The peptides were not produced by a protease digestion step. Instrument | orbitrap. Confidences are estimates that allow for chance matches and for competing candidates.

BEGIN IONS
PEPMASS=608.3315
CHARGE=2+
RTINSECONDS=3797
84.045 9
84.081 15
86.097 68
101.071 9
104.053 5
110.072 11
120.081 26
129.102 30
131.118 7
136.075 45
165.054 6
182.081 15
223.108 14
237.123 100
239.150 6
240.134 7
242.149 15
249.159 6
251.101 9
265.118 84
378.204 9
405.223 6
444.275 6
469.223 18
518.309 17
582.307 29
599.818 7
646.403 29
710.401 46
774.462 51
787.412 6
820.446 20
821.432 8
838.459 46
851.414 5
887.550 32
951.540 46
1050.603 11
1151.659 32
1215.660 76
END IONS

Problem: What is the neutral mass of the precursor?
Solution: Evaluating 2 × (m/z − 1.00728) gives 1214.648 Da.

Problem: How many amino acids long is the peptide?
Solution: Length: 9 residues.

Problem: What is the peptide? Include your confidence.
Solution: TYIQKIFRM(+15.99)
Posterior probability: 99%

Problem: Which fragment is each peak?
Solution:
84.045,immonium Q-NH3
84.081,immonium K-NH3
86.097,immonium L/I
101.071,immonium Q
104.053,immonium M
120.081,immonium F
136.075,immonium Y
237.123,a2
242.149,internal IQ
265.118,b2
378.204,b3
405.223,y3-CH4SO
469.223,y3
518.309,y4-CH4SO
582.307,y4
599.818,precursor-NH3++
646.403,y5-CH4SO
710.401,y5
774.462,y6-CH4SO
821.432,y6-NH3
838.459,y6
887.550,y7-CH4SO
951.540,y7
1050.603,b8
1215.660,precursor

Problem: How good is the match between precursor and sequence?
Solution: m/z calculated: 608.3314. Resulting error: +0.2 ppm.